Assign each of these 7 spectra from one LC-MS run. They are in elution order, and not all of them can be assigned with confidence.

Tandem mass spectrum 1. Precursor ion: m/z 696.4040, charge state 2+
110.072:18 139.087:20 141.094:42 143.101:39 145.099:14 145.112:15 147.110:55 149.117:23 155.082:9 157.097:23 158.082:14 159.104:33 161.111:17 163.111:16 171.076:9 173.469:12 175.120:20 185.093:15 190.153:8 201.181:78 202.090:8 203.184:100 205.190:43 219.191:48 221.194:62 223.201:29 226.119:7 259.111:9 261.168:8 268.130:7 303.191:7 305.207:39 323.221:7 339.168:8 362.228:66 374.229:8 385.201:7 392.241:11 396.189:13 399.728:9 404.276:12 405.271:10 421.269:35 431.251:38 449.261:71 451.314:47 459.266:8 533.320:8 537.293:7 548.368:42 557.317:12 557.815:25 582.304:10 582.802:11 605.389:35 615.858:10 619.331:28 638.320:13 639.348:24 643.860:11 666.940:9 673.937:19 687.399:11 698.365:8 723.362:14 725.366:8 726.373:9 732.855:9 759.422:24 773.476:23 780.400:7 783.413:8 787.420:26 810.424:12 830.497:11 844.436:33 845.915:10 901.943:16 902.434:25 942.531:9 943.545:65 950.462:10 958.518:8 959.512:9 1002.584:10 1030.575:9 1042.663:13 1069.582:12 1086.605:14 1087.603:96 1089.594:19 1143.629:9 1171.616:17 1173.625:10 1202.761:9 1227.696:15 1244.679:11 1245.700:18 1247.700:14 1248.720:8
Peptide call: [iTRAQ8plex]-GSP[Oxidation]GPAGPK[iTRAQ8plex]
Conf.: 90%
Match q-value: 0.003 | Source protein: Alpha1 chain of type I collagen (COL1A1, A0A1S7J210)
Fragment annotation: 449.261 b2 | 362.228 b1 | 943.545 y7 | 451.314 y1 | 548.368 y2 | 431.251 b2-H2O | 421.269 a2 | 605.389 y3 | 844.436 b7 | 619.331 b4 | 787.420 b6 | 759.422 a6 | 773.476 y5 | 830.497 y6 | 687.399 p-H2O 2+ | 1030.575 y8 | 268.130 int. P[Oxidation]GP | 226.119 int. GPA

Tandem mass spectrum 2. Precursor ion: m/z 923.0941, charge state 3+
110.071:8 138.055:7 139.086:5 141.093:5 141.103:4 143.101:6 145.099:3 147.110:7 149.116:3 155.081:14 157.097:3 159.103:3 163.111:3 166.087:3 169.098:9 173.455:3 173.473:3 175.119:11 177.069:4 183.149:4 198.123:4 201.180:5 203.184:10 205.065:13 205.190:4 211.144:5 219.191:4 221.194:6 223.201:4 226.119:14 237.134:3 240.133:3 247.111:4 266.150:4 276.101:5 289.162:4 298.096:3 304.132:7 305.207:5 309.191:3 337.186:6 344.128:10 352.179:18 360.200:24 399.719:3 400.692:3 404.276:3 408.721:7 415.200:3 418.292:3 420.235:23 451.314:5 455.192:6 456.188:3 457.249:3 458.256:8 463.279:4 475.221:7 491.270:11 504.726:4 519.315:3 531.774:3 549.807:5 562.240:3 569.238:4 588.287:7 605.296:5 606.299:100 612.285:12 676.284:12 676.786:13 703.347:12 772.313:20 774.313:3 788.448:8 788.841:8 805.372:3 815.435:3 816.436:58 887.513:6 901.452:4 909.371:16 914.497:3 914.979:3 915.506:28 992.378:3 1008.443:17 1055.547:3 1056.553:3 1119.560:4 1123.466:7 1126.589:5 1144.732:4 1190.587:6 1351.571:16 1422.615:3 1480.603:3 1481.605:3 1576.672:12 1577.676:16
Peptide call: [iTRAQ8plex]-DADPLVM[Oxidation]GAPGAPMDVHC[Carbamidomethyl]HDANR selected as M+1
Conf.: 99%
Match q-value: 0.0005
Fragment annotation: 606.299 b3 | 816.436 b5 | 915.506 b6 | 360.200 y3 | 420.235 b1 | 772.313 y6 | 1008.443 y8 | 1351.571 y11 | 909.371 y7 | 1577.676 y14 isotope | 155.081 int. PG | 226.119 int. GAP | 676.786 y11 2+ isotope | 205.065 int. M[Oxidation]G | 703.347 b4 | 612.285 y5 | 1576.672 y14 | 676.284 y11 2+ | 175.119 y1 | 491.270 b2 | 344.128 int. PMD | 169.098 int. AP | 788.448 a5 | 788.841 y14 2+ | 110.071 H immonium | 475.221 y4 | 304.132 int. VM[Oxidation]G | 1123.466 y9 | 588.287 b3-H2O | 455.192 y7 2+ | 1190.587 b9 | 887.513 a6 | 276.101 int. M[Oxidation]GA | 211.144 int. PL | 183.149 int. PL-CO | 1119.560 b8 | 247.111 int. VM[Oxidation] | 289.162 y2 | 141.103 int. AP-CO | 504.726 y8 2+ | 177.069 int. M[Oxidation]G-CO | 463.279 a2 | 569.238 int. PGAPMD | 298.096 int. HC[Carbamidomethyl] | 1422.615 y12 | 237.134 int. VH | 562.240 y9 2+ | 457.249 int. PLVM[Oxidation]

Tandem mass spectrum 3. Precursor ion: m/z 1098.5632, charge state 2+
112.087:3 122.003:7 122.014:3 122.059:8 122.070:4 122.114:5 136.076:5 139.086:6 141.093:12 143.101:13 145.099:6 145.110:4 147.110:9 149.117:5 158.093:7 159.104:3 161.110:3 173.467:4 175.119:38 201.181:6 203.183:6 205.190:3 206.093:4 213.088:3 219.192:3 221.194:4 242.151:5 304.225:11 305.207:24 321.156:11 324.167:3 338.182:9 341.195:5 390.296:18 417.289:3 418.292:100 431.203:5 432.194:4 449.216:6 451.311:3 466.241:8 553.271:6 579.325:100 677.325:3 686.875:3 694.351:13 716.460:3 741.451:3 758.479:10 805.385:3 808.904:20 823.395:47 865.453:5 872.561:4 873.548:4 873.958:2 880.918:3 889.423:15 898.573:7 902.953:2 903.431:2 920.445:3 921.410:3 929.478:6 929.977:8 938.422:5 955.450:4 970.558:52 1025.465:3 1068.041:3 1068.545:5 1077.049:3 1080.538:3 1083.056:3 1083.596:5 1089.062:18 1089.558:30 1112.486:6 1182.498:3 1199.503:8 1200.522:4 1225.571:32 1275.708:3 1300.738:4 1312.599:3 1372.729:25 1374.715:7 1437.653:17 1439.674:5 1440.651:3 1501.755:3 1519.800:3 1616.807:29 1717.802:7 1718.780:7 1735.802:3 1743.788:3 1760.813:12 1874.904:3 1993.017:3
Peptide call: [iTRAQ8plex]-IPSRPDISSDEDIQYR selected as M+1
Conf.: 99%
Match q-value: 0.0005
Fragment annotation: 418.292 b1 | 579.325 y4 | 970.558 b6 | 823.395 y6 | 175.119 y1 | 1225.571 y10 | 1089.558 p-NH3 2+ | 1616.807 b12 | 1372.729 b10 | 808.904 b12 2+ | 390.296 a1 | 1089.062 p-H2O 2+ | 1437.653 y12 | 889.423 y15 2+ | 694.351 y5 | 1760.813 y15-NH3 | 321.156 y2-NH3 | 758.479 b4 | 338.182 y2 | 929.977 b14 2+ isotope | 466.241 y3 | 158.093 y1-NH3 | 929.478 b14 2+ | 449.216 y3-NH3 | 1112.486 y9 | 553.271 int. PSRPD | 865.453 b13 2+ | 938.422 y7 | 136.076 Y immonium | 341.195 int. PSR | 242.151 int. IQ | 112.087 R-NH3 immonium | 677.325 y5-NH3 | 805.385 y6-H2O | 1025.465 y8 | 686.875 b10 2+ | 741.451 b4-NH3 | 880.918 y15-NH3 2+ | 213.088 int. PD

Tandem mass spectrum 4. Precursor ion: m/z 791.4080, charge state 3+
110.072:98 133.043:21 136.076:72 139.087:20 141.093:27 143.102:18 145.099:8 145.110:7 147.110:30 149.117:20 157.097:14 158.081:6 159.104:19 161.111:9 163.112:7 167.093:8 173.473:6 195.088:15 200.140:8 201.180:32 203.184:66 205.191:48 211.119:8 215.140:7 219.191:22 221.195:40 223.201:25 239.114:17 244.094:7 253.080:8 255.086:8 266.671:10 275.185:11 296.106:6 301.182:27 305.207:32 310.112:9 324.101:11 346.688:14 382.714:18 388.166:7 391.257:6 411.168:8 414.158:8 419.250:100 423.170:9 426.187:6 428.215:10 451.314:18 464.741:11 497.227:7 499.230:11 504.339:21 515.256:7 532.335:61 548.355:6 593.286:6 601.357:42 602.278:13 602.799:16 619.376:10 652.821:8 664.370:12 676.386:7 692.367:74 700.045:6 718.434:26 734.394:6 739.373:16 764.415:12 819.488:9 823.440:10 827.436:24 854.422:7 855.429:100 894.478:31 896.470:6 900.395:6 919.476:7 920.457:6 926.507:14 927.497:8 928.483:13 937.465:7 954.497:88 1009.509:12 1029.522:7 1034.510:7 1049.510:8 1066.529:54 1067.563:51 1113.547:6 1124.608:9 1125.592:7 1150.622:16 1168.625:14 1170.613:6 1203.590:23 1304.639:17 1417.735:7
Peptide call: [iTRAQ8plex]-NIC[Carbamidomethyl]YVITHGDAK[iTRAQ8plex]DQE selected as M+1
Conf.: 99%
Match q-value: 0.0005
Fragment annotation: 419.250 b1 | 855.429 b4 | 110.072 H immonium | 954.497 b5 | 692.367 b3 | 136.076 Y immonium | 532.335 b2 | 1066.529 y7 | 894.478 y5 | 827.436 a4 | 1203.590 y8 | 504.339 a2 | 133.043 C(cam) immonium | 239.114 int. TH | 1304.639 y9 | 739.373 b10 2+ | 1150.622 b7-H2O | 195.088 int. HG | 1168.625 b7 | 926.507 a5 | 664.370 a3 | 1009.509 y6 | 324.101 int. C[Carbamidomethyl]Y | 823.440 y4 | 310.112 int. HGD | 423.170 int. C[Carbamidomethyl]YV | 1049.510 y7-NH3 | 211.119 int. TH-CO | 167.093 int. HG-CO | 652.821 y9 2+ | 676.386 int. K[iTRAQ8plex]DQ | 244.094 int. DQ | 937.465 b5-NH3 | 215.140 int. IT | 1417.735 y10 | 296.106 int. C[Carbamidomethyl]Y-CO | 593.286 y8-H2O 2+ | 391.257 a1 | 920.457 y13 2+ | 734.394 int. DAK[iTRAQ8plex]D

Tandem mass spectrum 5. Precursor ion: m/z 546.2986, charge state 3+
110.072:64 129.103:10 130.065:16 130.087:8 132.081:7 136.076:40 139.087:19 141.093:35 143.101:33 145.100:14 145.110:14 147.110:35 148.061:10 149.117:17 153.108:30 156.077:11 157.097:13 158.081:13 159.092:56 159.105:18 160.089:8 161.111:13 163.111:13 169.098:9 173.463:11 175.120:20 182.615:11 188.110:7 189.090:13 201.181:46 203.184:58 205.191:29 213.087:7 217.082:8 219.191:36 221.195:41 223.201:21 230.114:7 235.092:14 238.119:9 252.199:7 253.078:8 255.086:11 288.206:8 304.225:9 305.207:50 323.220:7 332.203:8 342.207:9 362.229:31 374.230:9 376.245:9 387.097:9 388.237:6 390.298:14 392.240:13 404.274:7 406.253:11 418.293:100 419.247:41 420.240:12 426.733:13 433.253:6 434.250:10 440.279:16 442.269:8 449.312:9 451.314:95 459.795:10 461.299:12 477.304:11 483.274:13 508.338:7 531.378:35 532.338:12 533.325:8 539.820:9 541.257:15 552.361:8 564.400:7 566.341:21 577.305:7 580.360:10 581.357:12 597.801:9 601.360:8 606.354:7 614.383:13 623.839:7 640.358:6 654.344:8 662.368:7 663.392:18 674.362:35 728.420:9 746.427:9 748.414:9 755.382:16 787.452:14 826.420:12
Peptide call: [iTRAQ8plex]-TSFDAFPDK[iTRAQ8plex] selected as M+1
Conf.: 80%
Alternatives: none of these [20%]
Fragment annotation: 451.314 y1 | 305.207 intact tag | 566.341 y2 | 663.392 y3 | 755.382 b4 | 826.420 b5 | 406.253 b1 | 332.203 y3 2+ | 640.358 b3

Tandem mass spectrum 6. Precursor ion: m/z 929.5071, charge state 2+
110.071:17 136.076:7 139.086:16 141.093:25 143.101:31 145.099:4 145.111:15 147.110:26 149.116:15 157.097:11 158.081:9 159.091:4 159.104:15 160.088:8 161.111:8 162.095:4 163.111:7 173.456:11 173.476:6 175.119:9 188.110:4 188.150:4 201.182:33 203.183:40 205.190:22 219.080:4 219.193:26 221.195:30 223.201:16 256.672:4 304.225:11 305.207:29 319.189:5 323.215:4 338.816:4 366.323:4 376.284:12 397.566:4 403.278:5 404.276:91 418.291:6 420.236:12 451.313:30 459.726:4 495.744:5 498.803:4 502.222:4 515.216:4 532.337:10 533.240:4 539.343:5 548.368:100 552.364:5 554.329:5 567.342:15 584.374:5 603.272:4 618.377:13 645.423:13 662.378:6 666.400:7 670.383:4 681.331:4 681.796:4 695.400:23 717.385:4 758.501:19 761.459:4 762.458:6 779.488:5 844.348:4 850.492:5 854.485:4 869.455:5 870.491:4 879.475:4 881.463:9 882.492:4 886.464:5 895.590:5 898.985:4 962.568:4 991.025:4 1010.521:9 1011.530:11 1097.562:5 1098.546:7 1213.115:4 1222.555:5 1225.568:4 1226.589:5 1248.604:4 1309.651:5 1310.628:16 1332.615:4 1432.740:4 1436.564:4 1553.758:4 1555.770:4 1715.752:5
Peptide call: [iTRAQ8plex]-VYQWESPDPK[iTRAQ8plex] selected as M+1
Conf.: 99%
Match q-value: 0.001
Fragment annotation: 548.368 y2 | 404.276 b1 | 451.313 y1 | 695.400 b3 | 567.342 b2 | 376.284 a1 | 1011.530 b5 isotope | 1010.521 b5 | 136.076 Y immonium | 1309.651 b8 | 1097.562 b6 | 539.343 a2 | 159.091 W immonium

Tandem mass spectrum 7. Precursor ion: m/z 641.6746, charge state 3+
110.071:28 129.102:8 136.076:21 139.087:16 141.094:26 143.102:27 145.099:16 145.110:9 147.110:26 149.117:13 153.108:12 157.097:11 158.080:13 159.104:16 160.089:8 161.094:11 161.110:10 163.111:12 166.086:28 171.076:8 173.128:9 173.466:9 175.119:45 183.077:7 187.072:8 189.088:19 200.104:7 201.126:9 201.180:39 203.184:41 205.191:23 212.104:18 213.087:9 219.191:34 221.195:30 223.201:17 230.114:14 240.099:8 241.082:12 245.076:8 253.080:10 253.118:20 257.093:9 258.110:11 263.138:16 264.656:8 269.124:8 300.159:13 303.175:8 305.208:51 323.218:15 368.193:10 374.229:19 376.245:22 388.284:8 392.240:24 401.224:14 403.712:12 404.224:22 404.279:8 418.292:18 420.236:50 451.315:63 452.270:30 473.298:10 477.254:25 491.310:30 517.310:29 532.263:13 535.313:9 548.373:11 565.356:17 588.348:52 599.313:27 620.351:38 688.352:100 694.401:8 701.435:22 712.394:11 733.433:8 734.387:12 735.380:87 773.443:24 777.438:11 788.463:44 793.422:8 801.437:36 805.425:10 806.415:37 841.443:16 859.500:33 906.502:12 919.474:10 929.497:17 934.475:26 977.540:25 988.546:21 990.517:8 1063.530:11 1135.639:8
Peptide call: [iTRAQ8plex]-SVEDAQEASLALTQR selected as M+1
Conf.: 99%
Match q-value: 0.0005
Fragment annotation: 735.380 b4 | 588.348 y5 | 175.119 y1 | 788.463 y7 | 620.351 b3 | 806.415 b5 | 859.500 y8 | 491.310 b2 | 517.310 y4 | 934.475 b6 | 392.240 b1 | 404.224 y3 | 701.435 y6 | 988.546 y9 | 1063.530 b7 | 473.298 b2-H2O | 303.175 y2

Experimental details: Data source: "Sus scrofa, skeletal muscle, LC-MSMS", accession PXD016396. The sample is from Sus scrofa domesticus. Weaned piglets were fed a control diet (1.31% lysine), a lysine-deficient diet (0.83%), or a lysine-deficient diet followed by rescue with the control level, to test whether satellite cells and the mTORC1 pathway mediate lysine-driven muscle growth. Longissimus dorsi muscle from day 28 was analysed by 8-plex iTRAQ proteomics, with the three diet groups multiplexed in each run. Muscle lysed in SDS/urea buffer with PMSF, reduced with TCEP, alkylated with iodoacetamide, trypsin digested, iTRAQ 8-plex labelled, pooled and fractionated; nano-LC-MS/MS on an Orbitrap instrument. Protein cleavage by trypsin. MS/MS on Orbitrap Fusion, fragmentation by HCD.